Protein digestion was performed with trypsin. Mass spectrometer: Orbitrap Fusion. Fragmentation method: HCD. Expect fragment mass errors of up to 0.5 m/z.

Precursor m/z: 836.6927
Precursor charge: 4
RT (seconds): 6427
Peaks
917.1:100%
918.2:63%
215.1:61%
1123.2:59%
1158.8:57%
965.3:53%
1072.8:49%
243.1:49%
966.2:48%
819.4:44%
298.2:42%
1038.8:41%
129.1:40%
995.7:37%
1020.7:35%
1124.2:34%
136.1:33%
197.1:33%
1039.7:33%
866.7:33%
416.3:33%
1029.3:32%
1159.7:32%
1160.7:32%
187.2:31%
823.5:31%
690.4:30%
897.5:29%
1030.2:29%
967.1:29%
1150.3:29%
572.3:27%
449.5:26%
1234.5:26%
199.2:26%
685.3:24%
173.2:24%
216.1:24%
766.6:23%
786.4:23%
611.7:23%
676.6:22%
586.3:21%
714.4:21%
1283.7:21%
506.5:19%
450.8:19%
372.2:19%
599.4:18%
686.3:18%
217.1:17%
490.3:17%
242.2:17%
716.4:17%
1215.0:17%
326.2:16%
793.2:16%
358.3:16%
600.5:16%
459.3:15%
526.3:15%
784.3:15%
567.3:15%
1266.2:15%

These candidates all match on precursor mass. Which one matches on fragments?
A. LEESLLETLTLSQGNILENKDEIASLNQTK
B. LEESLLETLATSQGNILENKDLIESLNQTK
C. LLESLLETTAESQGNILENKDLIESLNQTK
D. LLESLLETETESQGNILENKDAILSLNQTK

LEESLLETLATSQGNILENKDLIESLNQTK, candidate B.

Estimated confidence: 99%
Marked peaks: 490.3: y4, 690.4: y6, 819.4: y7, 766.6: y13^2+, 965.3: y17^2+, 1029.3: y18^2+, 1072.8: y19^2+, 1123.2: y20^2+, 1158.8: y21^2+, 1215.0: y22^2+, 243.1: b2, 372.2: b3, 459.3: b4, 572.3: b5, 685.3: b6, 1150.3: b21^2+, 129.1: y1-H2O, 358.3: y3-H2O, 586.3: y5-NH3, 897.5: b8-H2O, 215.1: a2, 786.4: a7